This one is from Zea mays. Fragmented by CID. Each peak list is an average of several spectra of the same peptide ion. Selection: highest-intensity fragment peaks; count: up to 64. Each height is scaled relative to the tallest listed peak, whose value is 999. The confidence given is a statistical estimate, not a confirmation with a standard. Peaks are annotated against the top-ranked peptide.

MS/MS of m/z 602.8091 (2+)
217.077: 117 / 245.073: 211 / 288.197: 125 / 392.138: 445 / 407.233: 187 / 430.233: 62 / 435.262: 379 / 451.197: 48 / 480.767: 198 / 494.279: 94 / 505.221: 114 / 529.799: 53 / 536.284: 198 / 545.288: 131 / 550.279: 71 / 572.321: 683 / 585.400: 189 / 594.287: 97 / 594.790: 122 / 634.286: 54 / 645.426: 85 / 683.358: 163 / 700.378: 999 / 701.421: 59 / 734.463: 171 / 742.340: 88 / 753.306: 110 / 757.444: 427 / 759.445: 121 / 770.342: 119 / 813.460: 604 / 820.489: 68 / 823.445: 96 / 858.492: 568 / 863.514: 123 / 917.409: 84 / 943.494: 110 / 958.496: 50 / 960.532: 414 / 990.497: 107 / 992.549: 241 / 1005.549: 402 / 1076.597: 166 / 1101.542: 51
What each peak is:
  288.197 y(2) +LR
  435.262 y(3) +F
  572.321 y(4) +H
  700.378 y(5) +Q
  813.460 y(6) +L
  407.233 y(6)²⁺
  960.532 y(7) +F
  480.767 y(7)²⁺
  545.288 y(8)²⁺ +E
  245.073 b(2) +DE
  392.138 b(3) +F
  505.221 b(4) +L
  770.342 b(6) +QH
  917.409 b(7) +F
  683.358 y(5)-NH3
  943.494 y(7)-NH3
  536.284 y(8)-H2O²⁺
  753.306 b(6)-NH3
  217.077 a(2)
  742.340 a(6)
  594.287 p-NH3²⁺
  594.790 p-NH3²⁺ M+1
Ranking:
1) DEFLQHFLR - very high, 99%
Theoretical neutral mass: 1203.6037 Da
Share of listed intensity explained: 63%
Cleavages seen: 7 of 8